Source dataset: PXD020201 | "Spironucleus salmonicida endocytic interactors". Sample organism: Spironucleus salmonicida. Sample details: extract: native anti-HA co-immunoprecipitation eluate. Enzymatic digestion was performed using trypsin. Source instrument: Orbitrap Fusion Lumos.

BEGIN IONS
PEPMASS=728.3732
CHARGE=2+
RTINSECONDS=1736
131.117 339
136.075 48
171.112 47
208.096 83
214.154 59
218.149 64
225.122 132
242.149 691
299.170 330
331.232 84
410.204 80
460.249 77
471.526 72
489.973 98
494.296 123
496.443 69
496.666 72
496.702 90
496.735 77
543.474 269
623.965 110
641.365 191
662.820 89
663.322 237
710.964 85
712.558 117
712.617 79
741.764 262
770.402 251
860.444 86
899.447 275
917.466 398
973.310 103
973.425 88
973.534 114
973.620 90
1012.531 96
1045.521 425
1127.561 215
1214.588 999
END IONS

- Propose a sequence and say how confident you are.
  LQSDIEEFYLAK
Estimated probability: 0.99
Close rivals: none in contention

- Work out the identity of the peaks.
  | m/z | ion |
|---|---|
| 136.075 | immonium Y |
| 214.154 | a2 |
| 218.149 | y2 |
| 225.122 | b2-NH3 |
| 242.149 | b2 |
| 331.232 | y3 |
| 494.296 | y4 |
| 641.365 | y5 |
| 662.820 | y11-H2O++ |
| 770.402 | y6 |
| 899.447 | y7 |
| 1012.531 | y8 |
| 1127.561 | y9 |
| 1214.588 | y10 |
Probably mixed in: GLQLGAGLTADGVER [z=2] - b2 171.112, b3 299.170, y4 460.249, y8 860.444, y9 917.466, y11 1045.521